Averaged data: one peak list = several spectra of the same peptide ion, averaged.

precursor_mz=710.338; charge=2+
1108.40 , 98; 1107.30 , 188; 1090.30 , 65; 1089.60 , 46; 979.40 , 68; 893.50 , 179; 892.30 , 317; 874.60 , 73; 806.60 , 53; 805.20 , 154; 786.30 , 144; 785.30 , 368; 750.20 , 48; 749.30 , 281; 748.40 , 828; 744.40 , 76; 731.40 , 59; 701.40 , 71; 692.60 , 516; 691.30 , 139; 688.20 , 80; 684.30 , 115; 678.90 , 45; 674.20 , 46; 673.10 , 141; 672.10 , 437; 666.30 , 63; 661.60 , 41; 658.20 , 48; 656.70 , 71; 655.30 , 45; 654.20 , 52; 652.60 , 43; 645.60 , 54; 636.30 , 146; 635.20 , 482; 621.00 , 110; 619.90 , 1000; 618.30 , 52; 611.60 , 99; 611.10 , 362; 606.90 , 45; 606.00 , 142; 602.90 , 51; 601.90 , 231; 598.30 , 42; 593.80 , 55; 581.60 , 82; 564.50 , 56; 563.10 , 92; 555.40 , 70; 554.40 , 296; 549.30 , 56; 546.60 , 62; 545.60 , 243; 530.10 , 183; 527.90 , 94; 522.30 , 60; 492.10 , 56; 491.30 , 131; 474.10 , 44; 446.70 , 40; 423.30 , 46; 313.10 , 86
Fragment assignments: 313.10 is y2; 527.90 is y4; 672.10 is y6; 785.30 is y7; 635.20 is b6; 748.40 is b7; 805.20 is b8; 892.30 is b9; 979.40 is b10; 1107.30 is b11; 554.40 is b11^2; 619.90 is b12^2; 654.20 is y6-H2O; 618.30 is b6-NH3; 1090.30 is b11-NH3; 636.30 is b6 iso1; 673.10 is y6 iso1; 749.30 is b7 iso1; 786.30 is y7 iso1; 1108.40 is b11 iso1
Best match: AANHQIIGSSQMY
Estimated probability: 99%
Modified residues: none; Monoisotopic mass: 1418.6612 Da; Backbone bonds with an ion: 7 of 12; From protein: UPF0339 protein YegP (yegP, P76402); Organism: Escherichia coli; Order not shown by the fragments: A1-I6

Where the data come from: This sample is of Escherichia coli origin. For these spectra the fragmentation method was CID. Fragments were measured at unit resolution, so match them within 0.5 m/z.